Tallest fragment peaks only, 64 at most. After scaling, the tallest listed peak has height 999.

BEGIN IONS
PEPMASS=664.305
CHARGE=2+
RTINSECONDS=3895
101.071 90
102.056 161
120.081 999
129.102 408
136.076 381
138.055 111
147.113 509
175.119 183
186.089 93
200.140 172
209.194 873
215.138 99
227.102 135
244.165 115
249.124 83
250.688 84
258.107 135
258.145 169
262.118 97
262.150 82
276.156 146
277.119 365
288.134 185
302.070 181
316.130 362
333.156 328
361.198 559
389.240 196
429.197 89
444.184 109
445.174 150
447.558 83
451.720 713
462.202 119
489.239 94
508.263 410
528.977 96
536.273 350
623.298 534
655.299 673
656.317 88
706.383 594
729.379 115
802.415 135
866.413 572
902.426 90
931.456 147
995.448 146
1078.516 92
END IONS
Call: QGFEC(cam)GIM(ox)IEK 99%
Mods: carbamidomethylation on C5 and oxidation on M8
Monoisotopic mass: 1326.5948 Da
Share of listed intensity explained: 54%
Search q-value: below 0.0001
Protein: Translation initiation factor IF-2 (infB, A0A3S6QUA8)
Location: 760-770
Taxon: Liquorilactobacillus hordei
Order not shown by the fragments: Q1-G2, G6-I7
Peaks accounted for:
m/z 101.071: a(1)
m/z 102.056: imm(E)
m/z 120.081: imm(F)
m/z 129.102: y(1)-H2O
m/z 147.113: y(1)
m/z 186.089: b(2)
m/z 249.124: int FE-CO
m/z 258.145: y(2)-H2O
m/z 276.156: y(2)
m/z 277.119: int FE
m/z 316.130: b(3)-NH3
m/z 333.156: b(3)
m/z 389.240: y(3)
m/z 444.184: b(4)-H2O
m/z 445.174: b(4)-NH3
m/z 462.202: b(4)
m/z 536.273: y(4)
m/z 655.299: p-H2O 2+
m/z 706.383: y(6)
m/z 802.415: y(7)-CH4SO
m/z 866.413: y(7)
m/z 931.456: y(8)-CH4SO
m/z 995.448: y(8)

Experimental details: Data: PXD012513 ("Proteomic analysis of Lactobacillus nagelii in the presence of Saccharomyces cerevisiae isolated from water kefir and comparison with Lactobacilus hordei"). The sample: organism: Liquorilactobacillus hordei; strain: TMW 1.1822; material: whole culture cells; treatment: none (single culture); time: 10 hour; medium: water kefir medium. Proteins were subjected to digestion with trypsin. The spectra come from Q Exactive HF, and fragmentation was by HCD.